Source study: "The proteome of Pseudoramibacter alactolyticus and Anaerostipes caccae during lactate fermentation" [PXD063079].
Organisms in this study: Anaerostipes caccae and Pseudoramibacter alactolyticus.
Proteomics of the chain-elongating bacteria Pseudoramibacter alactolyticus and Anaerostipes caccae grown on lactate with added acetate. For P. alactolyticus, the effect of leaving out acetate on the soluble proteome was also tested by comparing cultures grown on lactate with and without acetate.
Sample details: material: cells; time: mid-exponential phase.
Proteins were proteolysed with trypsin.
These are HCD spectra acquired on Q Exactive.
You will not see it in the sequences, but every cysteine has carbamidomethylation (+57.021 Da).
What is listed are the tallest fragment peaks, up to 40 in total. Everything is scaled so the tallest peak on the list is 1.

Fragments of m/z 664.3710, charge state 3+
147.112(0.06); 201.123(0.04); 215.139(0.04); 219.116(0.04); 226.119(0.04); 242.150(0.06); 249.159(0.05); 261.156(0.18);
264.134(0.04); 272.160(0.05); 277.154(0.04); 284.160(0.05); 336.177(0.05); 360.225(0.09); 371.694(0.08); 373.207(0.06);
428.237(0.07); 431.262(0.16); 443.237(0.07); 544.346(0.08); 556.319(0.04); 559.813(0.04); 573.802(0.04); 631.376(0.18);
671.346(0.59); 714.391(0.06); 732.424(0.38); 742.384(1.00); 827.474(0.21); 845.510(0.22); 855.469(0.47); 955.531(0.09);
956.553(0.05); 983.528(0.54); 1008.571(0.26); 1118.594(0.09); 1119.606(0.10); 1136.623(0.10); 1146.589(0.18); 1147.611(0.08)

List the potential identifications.
RGQTLDAIQYLTSLAVNK
Confidence in the match: confident, 99%

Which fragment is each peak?
147.112 y1; 261.156 y2; 360.225 y3; 431.262 y4; 544.346 y5; 631.376 y6; 732.424 y7; 845.510 y8; 1008.571 y9; 1136.623 y10; 443.237 b4; 556.319 b5; 671.346 b6; 336.177 b6 2+; 742.384 b7; 371.694 b7 2+; 855.469 b8; 428.237 b8 2+; 983.528 b9; 1146.589 b10; 573.802 b10 2+; 1119.606 y10-NH3; 559.813 y10-H2O 2+; 714.391 a7; 827.474 a8; 955.531 a9; 1118.594 a10; 201.123 int(SL); 215.139 int(TL); 242.150 int(IQ); 249.159 int(YL-CO); 272.160 int(SLA); 277.154 int(YL); 373.207 int(TSLA)

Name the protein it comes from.
RNA-binding protein KhpB (khpB, E6MIM2, Pseudoramibacter alactolyticus), residues 156 to 173.

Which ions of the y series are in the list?
y1, y2, y3, y4, y5, y6, y7, y8, y9 and y10.

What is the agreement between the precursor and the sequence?
That is an error of +3.2 ppm, since the calculated m/z is 664.3689.

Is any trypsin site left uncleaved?
1 found, after R1.